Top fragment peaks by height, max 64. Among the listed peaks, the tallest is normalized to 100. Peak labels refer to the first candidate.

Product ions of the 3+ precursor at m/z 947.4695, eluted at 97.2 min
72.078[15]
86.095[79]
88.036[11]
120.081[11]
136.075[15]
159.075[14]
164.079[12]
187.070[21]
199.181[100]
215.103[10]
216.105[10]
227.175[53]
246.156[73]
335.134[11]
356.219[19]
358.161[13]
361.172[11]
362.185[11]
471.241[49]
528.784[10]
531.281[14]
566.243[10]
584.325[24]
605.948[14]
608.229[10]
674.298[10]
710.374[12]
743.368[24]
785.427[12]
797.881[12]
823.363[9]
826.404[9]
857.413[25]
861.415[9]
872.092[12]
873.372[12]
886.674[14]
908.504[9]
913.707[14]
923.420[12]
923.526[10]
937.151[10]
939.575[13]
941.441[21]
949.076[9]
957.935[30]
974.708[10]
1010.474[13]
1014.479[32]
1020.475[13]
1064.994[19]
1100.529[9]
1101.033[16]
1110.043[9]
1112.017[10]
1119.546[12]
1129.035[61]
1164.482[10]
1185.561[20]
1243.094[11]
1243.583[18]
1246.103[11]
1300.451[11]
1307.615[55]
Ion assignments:
y2 246.156
y5 531.281
y7 743.368
y8 857.413
y9 1020.475
y10 1119.546
y16²⁺ 823.363
y19²⁺ 957.935
y20²⁺ 1014.479
y21²⁺ 1064.994
y22²⁺ 1100.529
y23²⁺ 1129.035
y24²⁺ 1185.561
y25²⁺ 1243.094
y26²⁺ 1307.615
b2 227.175
b3 356.219
b4 471.241
b5 584.325
b9-H2O 908.504
a2 199.181
int. DA-CO 159.075
int. DA 187.070
int. IED 358.161
immonium V 72.078
immonium L/I 86.095
immonium Y 136.075
y22²⁺ 13C 1101.033
Candidate sequences:
1. LIEDLGATIVAVSDSSGAVYNPDGIDAR and a sodium ion in place of a proton (+21.982 Da), position not fixed by the fragments: 90%
Protein: Glutamate dehydrogenase (gdhA1, I3R4R5)
Residues: 229-256
Protein's organism: Haloferax mediterranei
Precursor neutral mass: 2839.387 Da

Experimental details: Taxon: Haloferax mediterranei ATCC 33500. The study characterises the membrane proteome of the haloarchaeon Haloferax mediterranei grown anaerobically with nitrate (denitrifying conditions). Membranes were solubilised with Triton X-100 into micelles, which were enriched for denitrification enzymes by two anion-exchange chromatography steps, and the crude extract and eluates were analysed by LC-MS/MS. Experimental condition: strain: R-4 (ATCC 33500); material: membrane fraction (detergent micelles); genotype: wild type; treatment: anaerobic with 50 mM nitrate (denitrifying); time: 6 days anaerobic incubation; medium: 20% salt water with 0.5% yeast extract; extract: Triton X-100 solubilised membrane proteins; method: reversed-phase peptide LC, positive ESI QTOF, Auto MS/MS. Digestion protease: trypsin. Fragmentation mode: CID.